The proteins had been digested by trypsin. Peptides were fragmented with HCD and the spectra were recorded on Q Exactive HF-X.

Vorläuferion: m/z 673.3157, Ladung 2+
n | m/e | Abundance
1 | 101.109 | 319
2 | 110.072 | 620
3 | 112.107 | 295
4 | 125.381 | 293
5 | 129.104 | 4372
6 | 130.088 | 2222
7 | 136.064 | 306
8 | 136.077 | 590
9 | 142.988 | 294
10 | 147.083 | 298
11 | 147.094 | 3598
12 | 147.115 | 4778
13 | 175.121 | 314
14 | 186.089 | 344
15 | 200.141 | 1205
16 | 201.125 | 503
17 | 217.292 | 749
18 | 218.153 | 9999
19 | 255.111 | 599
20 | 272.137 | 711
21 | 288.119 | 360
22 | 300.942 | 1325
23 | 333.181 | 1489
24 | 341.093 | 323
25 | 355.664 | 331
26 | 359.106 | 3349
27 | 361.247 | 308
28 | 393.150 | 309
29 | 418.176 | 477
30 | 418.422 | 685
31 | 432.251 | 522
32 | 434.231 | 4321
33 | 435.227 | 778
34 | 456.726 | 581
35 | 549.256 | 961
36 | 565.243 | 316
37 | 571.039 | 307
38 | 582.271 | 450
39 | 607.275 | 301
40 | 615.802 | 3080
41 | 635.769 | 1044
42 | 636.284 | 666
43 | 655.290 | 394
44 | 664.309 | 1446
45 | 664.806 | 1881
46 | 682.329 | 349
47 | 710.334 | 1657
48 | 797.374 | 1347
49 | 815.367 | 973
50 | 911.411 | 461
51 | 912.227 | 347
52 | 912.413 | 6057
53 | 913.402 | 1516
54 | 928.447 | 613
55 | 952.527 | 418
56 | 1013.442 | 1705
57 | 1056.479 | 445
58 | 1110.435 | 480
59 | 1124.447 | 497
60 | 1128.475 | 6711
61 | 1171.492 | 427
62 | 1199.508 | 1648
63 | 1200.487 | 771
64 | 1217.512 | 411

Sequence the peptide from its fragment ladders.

The precursor ion (m/z 673.3157, charge 2+) has a neutral mass of 1344.617 Da.

Take water plus a proton (19.018) as the start and read the y series from the C-terminus:
y1 147.115: +128.097 = K
y2 218.153: +71.038 = A
y3 333.181: +115.028 = D
y4 434.231: +101.050 = T
y5 549.256: +115.025 = perhaps D
y6 636.284: +87.028 = S
y8 911.411: +275.127 = a gap that may be F + Q, or K + M(+15.99) (this step gives no order)
From the last y ion up to MH+: 434.21 = an unread stretch

b ladder (N-terminus first), start = proton (1.007):
b2 272.137: +271.130 = a gap that may be D + R (this step gives no order)
b4 582.271: +310.134 = a gap that may be F + Y (this step gives no order)
b5 710.334: +128.063 = Q
b6 797.374: +87.040 = S
b8 1013.442: +216.068 = a gap that may be D + T, or E + S (this step gives no order)
b9 1128.475: +115.033 = D
b10 1199.508: +71.033 = A
Beyond the last b ion, up to the whole peptide (MH+, less water): 128.11 = K

b 272.137 plus y 911.411 differs from the neutral mass plus two protons by 163.08 = Y
b 582.271 plus y 911.411 differs from the neutral mass plus two protons by 147.05 = F

Partial sequence: <gap 271.130>YFQS<gap 115.025>TDAK.

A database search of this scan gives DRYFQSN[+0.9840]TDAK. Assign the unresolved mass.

271.130: DR, 271.128 by calculation
115.025: N[+0.9840], 115.027 by calculation
Calculated mass 1344.595 Da; observed 1344.617 Da.

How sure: 99%
Annotated peaks:
- 101.109: Imm-K
- 129.104: y(1)-H2O
- 130.088: y(1)-NH3
- 136.077: Imm-Y
- 147.115: y(1)
- 200.141: y(2)-H2O
- 201.125: y(2)-NH3
- 218.153: y(2)
- 255.111: b(2)-NH3
- 272.137: b(2)
- 333.181: y(3)
- 355.664: b(5) 2+
- 418.176: b(3)-NH3
- 434.231: y(4)
- 549.256: y(5)
- 565.243: b(4)-NH3
- 582.271: b(4)
- 607.275: y(10)-NH3 2+
- 615.802: y(10) 2+
- 636.284: y(6)
- 664.309: precursor-H2O 2+
- 664.806: precursor-NH3 2+
- 710.334: b(5)
- 797.374: b(6)
- 911.411: y(8)
- 1013.442: b(8)
- 1056.479: y(9)-H2O
- 1128.475: b(9)
- 1199.508: b(10)